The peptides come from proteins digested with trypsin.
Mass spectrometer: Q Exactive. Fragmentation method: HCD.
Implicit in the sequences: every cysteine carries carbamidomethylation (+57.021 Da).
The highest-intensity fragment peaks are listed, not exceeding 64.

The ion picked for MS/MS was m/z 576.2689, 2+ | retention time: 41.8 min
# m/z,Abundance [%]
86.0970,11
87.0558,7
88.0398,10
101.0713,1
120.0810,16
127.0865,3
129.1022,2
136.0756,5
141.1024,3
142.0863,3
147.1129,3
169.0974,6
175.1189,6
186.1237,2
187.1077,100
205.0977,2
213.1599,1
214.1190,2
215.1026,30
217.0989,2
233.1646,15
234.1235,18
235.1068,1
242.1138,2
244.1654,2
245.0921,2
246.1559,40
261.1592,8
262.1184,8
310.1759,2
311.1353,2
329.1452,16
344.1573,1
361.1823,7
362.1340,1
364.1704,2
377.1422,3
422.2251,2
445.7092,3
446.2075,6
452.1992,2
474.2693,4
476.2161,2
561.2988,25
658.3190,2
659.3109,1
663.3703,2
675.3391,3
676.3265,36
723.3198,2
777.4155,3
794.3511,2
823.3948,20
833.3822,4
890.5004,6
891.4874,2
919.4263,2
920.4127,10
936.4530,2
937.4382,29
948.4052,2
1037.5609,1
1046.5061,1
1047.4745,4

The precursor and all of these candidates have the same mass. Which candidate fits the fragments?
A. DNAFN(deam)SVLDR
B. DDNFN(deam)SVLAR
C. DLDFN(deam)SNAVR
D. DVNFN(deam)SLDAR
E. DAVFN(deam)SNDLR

Candidate D: DVNFN(deam)SLDAR. Matched b and y fragment ions: 1 for A, 2 for B, 1 for C, 11 for D and 1 for E.

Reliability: confident
Fragment annotation:
86.0970  immonium L/I
87.0558  immonium N
88.0398  a1
120.0810  immonium F
175.1189  y1
186.1237  int. VN-CO
187.1077  a2
214.1190  int. VN
215.1026  b2
234.1235  int. NF-CO
246.1559  y2
262.1184  int. NF
311.1353  b3-H2O
329.1452  b3
344.1573  y3-NH3
361.1823  y3
474.2693  y4
476.2161  b4
561.2988  y5
658.3190  y6-H2O
676.3265  y6
823.3948  y7
919.4263  y8-H2O
920.4127  y8-NH3
937.4382  y8